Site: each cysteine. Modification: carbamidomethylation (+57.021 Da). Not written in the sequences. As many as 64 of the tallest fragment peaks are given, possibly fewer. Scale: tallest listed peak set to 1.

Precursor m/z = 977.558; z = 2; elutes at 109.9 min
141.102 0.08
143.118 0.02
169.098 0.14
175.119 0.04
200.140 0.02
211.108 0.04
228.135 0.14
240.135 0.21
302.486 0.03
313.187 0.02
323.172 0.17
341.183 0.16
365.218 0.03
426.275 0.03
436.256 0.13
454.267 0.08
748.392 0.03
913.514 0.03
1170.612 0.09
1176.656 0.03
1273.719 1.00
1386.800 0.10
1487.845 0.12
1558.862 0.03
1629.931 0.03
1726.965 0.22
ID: VQPAATLPTTLLMLETVR
Probability correct: 99%
Modified residues: none
Backbone bonds with an ion: 9 of 17
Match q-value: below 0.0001
Neutral mass: 1953.101 Da
Stretches of unproven order: V1-Q2, T9-L12, M13-V17
Ions assigned:
141.102 0.08 <PA-CO internal>
143.118 0.02 <?>
169.098 0.14 <PA internal>
175.119 0.04 <y1>
200.140 0.02 <a2>
211.108 0.04 <b2-NH3>
228.135 0.14 <b2>
240.135 0.21 <PAA internal>
302.486 0.03 <?>
313.187 0.02 <?>
323.172 0.17 <?>
341.183 0.16 <PAAT internal>
365.218 0.03 <?>
426.275 0.03 <?>
436.256 0.13 <?>
454.267 0.08 <PAATL internal>
748.392 0.03 <y6>
913.514 0.03 <?>
1170.612 0.09 <?>
1176.656 0.03 <y10>
1273.719 1.00 <y11>
1386.800 0.10 <y12>
1487.845 0.12 <y13>
1558.862 0.03 <y14>
1629.931 0.03 <y15>
1726.965 0.22 <y16>

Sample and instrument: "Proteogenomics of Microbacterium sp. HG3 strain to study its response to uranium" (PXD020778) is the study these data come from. The sample under study is from Microbacterium sp. Protein cleavage by trypsin. Data were collected on Q Exactive HF.